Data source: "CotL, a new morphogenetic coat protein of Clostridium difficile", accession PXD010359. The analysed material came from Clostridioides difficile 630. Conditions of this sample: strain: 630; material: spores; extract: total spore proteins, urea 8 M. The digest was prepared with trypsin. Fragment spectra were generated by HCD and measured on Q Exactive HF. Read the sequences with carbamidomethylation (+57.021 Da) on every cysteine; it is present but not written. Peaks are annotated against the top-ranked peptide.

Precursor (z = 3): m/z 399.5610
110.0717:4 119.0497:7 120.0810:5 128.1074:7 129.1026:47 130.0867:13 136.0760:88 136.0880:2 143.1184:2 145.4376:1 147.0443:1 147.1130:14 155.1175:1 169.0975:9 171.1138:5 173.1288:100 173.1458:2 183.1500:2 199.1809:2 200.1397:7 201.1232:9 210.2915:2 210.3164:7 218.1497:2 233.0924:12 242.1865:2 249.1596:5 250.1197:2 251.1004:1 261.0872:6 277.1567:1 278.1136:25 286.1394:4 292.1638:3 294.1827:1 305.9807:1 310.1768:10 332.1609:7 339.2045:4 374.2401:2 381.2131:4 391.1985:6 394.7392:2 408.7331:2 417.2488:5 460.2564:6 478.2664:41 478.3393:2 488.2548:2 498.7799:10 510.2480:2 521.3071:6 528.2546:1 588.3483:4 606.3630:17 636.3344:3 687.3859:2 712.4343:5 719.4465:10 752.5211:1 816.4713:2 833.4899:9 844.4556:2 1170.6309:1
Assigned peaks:
y1-H2O	129.10
y1-NH3	130.09
imm. Y	136.08
y1	147.11
internal PA	169.10
a2	173.13
b2	201.12
internal IK	242.19
internal LY-CO	249.16
internal YN-CO	250.12
internal LY	277.16
internal YN	278.11
y2-H2O	292.16
y2	310.18
internal PAY	332.16
y3	381.21
internal LYN	391.20
b7++	408.73
y7++	417.25
y4-H2O	460.26
y4	478.27
y8++	498.78
y5	606.36
y6	719.45
y7	833.49
First choice: SLYNIKPAYK (prob. 99%)
Modified residues: none; Formula: C57H89N13O15; Precursor mass error: +0.9 ppm; Matched intensity: 78%; Organism: Clostridioides difficile; Neutral mass: 1195.661 Da; Stretches of unproven order: S1-L2